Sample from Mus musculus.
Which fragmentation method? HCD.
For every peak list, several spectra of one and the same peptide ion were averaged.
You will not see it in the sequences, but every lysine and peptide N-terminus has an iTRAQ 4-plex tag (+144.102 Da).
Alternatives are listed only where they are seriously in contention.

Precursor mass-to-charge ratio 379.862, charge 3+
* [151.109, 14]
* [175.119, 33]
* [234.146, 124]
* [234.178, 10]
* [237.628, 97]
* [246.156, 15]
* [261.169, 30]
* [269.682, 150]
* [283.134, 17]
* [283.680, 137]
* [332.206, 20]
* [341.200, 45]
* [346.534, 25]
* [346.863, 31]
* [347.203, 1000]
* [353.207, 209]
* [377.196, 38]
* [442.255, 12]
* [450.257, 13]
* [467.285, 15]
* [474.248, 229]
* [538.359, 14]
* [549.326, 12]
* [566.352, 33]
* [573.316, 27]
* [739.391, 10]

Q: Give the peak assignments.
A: y1+ at 175.119; y2+ at 246.156; y3+ at 377.196; y4+ at 474.248; y4++ at 237.628; y5+ at 573.316; b1++ at 151.109; b3++ at 283.134; y7-H3PO4+ at 739.391; b3-H3PO4+ at 467.285; b3-H3PO4++ at 234.146; b4-H3PO4+ at 566.352; b4-H3PO4++ at 283.680; b5-H3PO4++ at 332.206; parent-H3PO4+++ at 347.203

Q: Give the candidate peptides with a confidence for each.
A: RPS(ph)VPMAR, 0.99

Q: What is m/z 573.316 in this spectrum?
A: Ion: y5+. m/z: 573.316. Corresponds to the last 5 residues (VPMAR), charge 1+.

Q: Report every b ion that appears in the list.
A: b1 and b3.